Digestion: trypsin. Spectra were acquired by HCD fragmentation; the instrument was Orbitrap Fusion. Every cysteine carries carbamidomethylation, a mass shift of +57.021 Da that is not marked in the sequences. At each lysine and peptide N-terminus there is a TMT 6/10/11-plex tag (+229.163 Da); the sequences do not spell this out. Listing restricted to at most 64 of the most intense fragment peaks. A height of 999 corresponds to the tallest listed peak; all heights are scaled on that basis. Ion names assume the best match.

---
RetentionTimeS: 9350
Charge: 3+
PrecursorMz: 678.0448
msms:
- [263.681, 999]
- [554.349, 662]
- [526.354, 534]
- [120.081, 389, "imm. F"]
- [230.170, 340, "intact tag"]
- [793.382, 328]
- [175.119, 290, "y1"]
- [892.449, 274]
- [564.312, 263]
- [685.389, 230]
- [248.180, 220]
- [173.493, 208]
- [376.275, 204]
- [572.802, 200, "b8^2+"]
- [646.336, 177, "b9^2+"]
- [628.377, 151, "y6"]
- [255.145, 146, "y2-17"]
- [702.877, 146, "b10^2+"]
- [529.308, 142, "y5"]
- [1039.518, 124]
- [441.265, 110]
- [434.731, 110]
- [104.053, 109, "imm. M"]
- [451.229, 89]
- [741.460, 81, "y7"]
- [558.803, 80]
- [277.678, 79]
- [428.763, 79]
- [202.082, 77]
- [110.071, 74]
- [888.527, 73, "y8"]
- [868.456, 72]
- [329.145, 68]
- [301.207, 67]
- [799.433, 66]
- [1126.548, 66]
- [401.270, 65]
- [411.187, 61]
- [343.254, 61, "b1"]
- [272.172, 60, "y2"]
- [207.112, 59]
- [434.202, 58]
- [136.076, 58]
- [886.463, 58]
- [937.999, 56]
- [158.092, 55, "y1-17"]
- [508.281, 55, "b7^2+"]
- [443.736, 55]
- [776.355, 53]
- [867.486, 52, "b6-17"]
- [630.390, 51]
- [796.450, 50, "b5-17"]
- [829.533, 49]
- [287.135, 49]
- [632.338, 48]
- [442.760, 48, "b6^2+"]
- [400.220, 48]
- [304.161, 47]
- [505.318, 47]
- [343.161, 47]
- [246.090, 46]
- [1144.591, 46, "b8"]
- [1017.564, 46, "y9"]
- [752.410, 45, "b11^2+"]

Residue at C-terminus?
Arginine (R)

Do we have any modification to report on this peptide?
No, nothing to report.

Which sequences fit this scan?
* LREGQAMEFLVASVPR - 0.99

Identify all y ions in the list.
y1, y2, y5, y6, y7, y8 and y9.

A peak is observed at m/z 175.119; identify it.
The ion observed at m/z 175.119 is y1. It represents the last residue (R), charge 1+.